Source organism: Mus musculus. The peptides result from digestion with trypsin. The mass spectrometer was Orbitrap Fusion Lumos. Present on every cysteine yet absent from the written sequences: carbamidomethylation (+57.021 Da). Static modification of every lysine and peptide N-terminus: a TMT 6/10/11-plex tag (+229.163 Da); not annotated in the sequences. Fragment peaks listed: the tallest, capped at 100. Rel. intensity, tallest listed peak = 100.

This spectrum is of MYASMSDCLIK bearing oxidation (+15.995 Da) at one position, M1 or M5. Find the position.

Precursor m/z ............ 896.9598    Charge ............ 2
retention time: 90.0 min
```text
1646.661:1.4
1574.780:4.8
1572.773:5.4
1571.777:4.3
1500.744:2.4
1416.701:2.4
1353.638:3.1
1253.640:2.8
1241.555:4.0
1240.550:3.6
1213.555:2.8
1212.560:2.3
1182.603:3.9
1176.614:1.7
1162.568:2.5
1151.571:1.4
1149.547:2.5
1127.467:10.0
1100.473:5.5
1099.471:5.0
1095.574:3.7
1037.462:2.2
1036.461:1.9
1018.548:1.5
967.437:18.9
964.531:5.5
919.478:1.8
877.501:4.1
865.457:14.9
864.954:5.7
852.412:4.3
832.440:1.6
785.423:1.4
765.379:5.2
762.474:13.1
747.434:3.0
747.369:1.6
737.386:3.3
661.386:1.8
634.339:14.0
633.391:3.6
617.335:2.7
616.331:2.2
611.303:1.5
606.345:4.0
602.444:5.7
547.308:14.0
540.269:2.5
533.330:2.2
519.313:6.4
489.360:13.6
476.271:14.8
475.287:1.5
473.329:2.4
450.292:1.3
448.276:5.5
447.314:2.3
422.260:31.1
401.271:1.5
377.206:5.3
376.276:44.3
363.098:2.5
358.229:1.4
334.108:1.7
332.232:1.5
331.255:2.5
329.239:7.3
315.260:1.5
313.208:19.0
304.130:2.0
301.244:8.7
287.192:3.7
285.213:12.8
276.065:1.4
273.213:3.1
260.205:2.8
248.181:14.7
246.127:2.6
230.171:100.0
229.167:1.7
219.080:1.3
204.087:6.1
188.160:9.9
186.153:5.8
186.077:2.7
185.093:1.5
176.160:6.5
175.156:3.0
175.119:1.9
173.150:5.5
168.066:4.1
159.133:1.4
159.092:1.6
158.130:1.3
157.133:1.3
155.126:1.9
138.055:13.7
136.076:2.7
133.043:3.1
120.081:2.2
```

Ion(s) b1 at 377.206, y7 at 1095.574 and y8 at 1182.603: match for M1, no match for M5. The modification resides on M1; written in full, M[Oxidation]YASMSDCLIK.

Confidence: confident, 99%
Peak labels: 133.04 [immonium C(cam)], 136.08 [immonium Y], 230.17 [whole tag], 376.28 [y1], 377.21 [b1], 476.27 [b2-CH4SO], 489.36 [y2], 540.27 [b2], 547.31 [b3-CH4SO], 602.44 [y3], 611.30 [b3], 634.34 [b4-CH4SO], 762.47 [y4], 765.38 [b5-CH4SO], 852.41 [b6-CH4SO], 864.95 [prec-CH4SO 2+], 877.50 [y5], 964.53 [y6], 967.44 [b7-CH4SO], 1095.57 [y7], 1127.47 [b8-CH4SO], 1182.60 [y8], 1240.55 [b9-CH4SO], 1241.56 [b9-CH4SO iso1], 1253.64 [y9], 1353.64 [b10-CH4SO], 1416.70 [y10]